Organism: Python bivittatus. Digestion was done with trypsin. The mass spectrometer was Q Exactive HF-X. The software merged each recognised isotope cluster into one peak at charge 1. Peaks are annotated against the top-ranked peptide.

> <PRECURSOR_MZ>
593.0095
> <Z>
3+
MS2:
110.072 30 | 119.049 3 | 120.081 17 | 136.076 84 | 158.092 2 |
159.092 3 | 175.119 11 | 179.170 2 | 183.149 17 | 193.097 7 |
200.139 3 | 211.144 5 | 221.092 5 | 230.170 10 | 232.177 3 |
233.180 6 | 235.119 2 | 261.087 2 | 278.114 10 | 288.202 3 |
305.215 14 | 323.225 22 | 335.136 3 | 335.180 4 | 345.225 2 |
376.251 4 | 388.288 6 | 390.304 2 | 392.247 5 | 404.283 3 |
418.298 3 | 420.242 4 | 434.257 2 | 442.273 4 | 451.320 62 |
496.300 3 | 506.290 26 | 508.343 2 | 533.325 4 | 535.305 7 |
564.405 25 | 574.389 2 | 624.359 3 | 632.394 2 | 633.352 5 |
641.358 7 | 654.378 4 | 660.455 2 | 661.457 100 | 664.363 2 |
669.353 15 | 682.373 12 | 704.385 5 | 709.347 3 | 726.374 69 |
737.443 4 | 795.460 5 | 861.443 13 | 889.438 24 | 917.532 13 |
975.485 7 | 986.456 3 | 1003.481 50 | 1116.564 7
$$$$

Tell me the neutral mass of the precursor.
First m/z − 1.00728, then × 3: 1776.007 Da.

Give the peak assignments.
- y(1) +K[TMTpro], 451.320
- y(2) +L, 564.405
- y(3) +P, 661.457
- b(1) +[TMTpro]-S, 392.247
- b(2) +N, 506.290
- b(3) +Y, 669.353
- b(4) +G, 726.374
- b(5) +Y, 889.438
- b(6) +N, 1003.481
- b(7) +I, 1116.564
- b(4)-NH3, 709.347
- b(6)-NH3, 986.456
- a(3), 641.358
- a(5), 861.443
- a(6), 975.485
- IP-CO internal, 183.149
- YG-CO internal, 193.097
- IP internal, 211.144
- YG internal, 221.092
- NY internal, 278.114
- NYG internal, 335.136
- Imm-Y, 136.076
- tag ion, 305.215

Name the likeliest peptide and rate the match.
[TMTpro]-SNYGYNIPLK[TMTpro]
Conf.: 99%